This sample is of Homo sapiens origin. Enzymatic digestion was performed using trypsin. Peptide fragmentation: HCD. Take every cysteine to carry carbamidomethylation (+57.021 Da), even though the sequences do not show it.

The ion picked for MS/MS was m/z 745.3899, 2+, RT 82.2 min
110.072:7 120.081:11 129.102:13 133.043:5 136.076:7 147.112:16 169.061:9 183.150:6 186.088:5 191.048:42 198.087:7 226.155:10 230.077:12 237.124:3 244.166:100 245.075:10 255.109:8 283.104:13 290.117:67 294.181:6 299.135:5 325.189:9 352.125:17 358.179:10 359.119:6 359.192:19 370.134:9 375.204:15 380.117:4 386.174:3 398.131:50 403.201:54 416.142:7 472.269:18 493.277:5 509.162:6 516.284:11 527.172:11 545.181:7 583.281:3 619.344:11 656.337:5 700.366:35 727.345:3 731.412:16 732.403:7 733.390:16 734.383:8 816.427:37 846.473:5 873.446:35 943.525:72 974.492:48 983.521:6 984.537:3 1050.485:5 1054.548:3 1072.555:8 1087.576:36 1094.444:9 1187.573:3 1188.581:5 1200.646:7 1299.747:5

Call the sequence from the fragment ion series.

Precursor m/z = 745.3899, charge = 2+, neutral mass = 1488.765 Da.

y ions read from the C-terminal end; the starting point is water plus a proton (19.018):
y1 147.112: +128.094 = K
y2 294.181: +147.069 = F
y4 493.277: +199.096 = possibly A + Q
y 816.427: +323.150 = possibly H + W
y 873.446: +57.019 = G
y 974.492: +101.046 = T
y 1087.576: +113.084 = L/I
y 1299.747: +212.171 = possibly L/I + V
The last y ion falls 190.03 short of MH+, which corresponds to M(+15.99) with the terminal +43.01

Here is the b series, read from the N-terminus and starting from a proton (1.007):
b1 191.048: +190.041 = M(+15.99) with the terminal +43.01
b2 290.117: +99.069 = V
b3 403.201: +113.084 = L/I
b4 516.284: +113.083 = L/I

Sequence with mass gaps: (+43.01)-M(+15.99)VLLTG{323.150}{199.096}FK. L stands for leucine or isoleucine, which have the same mass.

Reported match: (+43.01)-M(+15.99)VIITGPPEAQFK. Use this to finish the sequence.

Gap 323.150 -> PPE (323.148)
Gap 199.096 -> AQ (199.096)
Peptide mass: 1488.765 Da (calculated).

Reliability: confident
Fragment assignments: 290.117 (b2); 403.201 (b3); 974.492 (y9); 191.048 (b1); 816.427 (y7); 1087.576 (y10); 873.446 (y8); 147.112 (y1); 375.204 (a3); 129.102 (y1-H2O); 516.284 (b4); 120.081 (imm(F)); 294.181 (y2); 493.277 (y4); 656.337 (b6-H2O); 1299.747 (y12)
Further peaks fit a co-eluting peptide: EGGGDEPLNFLDPK [z=2] - 244.166 (y2); 359.192 (y3); 416.142 (b5); 545.181 (b6); 619.344 (y5); 733.390 (y6); 846.473 (y7); 943.525 (y8)